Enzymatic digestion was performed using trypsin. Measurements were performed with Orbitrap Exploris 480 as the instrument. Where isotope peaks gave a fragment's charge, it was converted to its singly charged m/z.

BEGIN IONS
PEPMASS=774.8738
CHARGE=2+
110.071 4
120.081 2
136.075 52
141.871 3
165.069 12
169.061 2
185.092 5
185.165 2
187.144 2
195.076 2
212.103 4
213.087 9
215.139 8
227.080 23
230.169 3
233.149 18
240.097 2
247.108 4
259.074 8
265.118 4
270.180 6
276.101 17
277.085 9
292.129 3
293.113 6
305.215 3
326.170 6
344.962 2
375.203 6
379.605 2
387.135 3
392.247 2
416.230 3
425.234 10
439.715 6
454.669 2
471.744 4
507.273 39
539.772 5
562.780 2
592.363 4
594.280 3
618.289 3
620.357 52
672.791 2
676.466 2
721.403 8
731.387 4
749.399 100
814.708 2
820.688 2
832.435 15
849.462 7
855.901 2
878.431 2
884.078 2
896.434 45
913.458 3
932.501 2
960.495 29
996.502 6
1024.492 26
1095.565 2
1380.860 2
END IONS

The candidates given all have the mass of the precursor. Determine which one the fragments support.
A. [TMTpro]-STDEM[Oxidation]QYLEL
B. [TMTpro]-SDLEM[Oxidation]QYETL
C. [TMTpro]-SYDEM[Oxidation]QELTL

Option B, [TMTpro]-SDLEM[Oxidation]QYETL. The b and y ions that match come to 1 for A, 7 for B and 2 for C.

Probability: 99%
Assigned peaks:
233.149 → y2
392.247 → b1
507.273 → b2
620.357 → b3
749.399 → b4
896.434 → b5
1024.492 → b6
215.139 → y2-H2O
731.387 → b4-H2O
832.435 → b5-CH4SO
878.431 → b5-H2O
960.495 → b6-CH4SO
592.363 → a3
721.403 → a4
996.502 → a6
259.074 → int. EM[Oxidation]-H2O
265.118 → int. YE-CO
276.101 → int. M[Oxidation]Q
277.085 → int. EM[Oxidation]
292.129 → int. QY
293.113 → int. YE
136.075 → immonium Y
305.215 → tag ion